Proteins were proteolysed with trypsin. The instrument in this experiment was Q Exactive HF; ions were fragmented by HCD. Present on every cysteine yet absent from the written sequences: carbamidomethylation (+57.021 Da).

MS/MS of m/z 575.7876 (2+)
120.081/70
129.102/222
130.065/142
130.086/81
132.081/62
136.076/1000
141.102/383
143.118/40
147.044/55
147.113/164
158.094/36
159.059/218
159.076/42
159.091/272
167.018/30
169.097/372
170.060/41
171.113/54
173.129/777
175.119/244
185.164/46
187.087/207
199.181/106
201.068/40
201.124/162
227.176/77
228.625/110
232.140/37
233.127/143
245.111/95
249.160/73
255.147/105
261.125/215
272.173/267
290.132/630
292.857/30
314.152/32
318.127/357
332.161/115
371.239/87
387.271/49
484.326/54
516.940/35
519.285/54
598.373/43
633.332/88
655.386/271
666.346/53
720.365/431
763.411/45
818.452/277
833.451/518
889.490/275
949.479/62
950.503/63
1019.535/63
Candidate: MWLSNSSIGR
Confidence in the match: 0.99
Mods: none
Formula: C49H79N15O15S
Mass error: +0.5 ppm
Bond coverage: 7 of 9
Measured neutral mass: 1149.561 Da
Order not fixed by the main ion series: S6-I8
Matched peaks: 290.132 (a2), 833.451 (y8), 720.365 (y7), 318.127 (b2), 159.091 (imm(W)), 175.119 (y1), 633.332 (y6), 1019.535 (y9), 519.285 (y5), 232.140 (y2), 158.094 (y1-17)
Looks chimeric with: YPAYGNLVPR, charge 2, m/z 575.31; its peaks: 261.125 (b2), 272.173 (y2), 332.161 (b3), 371.239 (y3), 484.326 (y4), 655.386 (y6), 818.452 (y7), 889.490 (y8)